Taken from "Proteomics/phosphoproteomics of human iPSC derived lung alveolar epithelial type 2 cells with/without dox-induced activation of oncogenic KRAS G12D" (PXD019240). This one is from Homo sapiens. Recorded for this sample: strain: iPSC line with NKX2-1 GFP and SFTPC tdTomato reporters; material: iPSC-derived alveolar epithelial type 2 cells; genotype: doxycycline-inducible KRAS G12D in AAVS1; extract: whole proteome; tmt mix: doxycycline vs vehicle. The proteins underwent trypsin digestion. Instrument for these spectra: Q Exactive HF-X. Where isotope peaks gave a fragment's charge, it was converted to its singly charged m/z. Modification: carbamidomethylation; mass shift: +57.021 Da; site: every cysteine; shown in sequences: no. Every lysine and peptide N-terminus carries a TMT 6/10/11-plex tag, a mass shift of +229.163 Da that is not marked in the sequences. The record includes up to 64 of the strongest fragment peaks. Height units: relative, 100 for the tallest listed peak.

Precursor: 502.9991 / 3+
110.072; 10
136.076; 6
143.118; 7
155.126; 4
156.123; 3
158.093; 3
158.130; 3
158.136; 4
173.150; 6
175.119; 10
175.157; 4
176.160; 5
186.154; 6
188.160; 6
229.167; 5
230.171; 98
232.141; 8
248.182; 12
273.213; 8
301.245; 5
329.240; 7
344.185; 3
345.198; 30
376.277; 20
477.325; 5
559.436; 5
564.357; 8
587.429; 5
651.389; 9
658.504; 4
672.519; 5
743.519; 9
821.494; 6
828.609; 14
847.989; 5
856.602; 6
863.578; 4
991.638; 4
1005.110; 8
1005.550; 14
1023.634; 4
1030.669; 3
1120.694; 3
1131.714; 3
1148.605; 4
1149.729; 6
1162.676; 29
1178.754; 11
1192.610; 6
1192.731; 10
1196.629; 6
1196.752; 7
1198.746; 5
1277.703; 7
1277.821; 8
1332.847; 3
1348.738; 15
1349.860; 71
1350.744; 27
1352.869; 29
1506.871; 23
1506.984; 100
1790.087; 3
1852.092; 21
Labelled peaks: 376.277 y1 +K | 477.325 y2 +T | 564.357 y3 +S | 651.389 y4 +S | 821.494 y6 +GI | 1178.754 y7 +K | 329.240 b1 +V | 743.519 b3 +KG | 856.602 b4 +I | 1030.669 b6 +SS | 1131.714 b7 +T | 301.245 a1 | 658.504 a2 | 828.609 a4 | 1506.984 precursor | 230.171 tag ion
Best match: VKGISSTK
How sure: 90%
Next best: none in contention
PTMs: only the fixed ones | Monoisotopic mass: 1505.9750 Da | Explained intensity: 39% | Cleavages seen: 7 of 7 | Protein: Rab GTPase-activating protein 1 (RABGAP1, Q9Y3P9) | Organism: Homo sapiens | Measured neutral mass: 1505.975 Da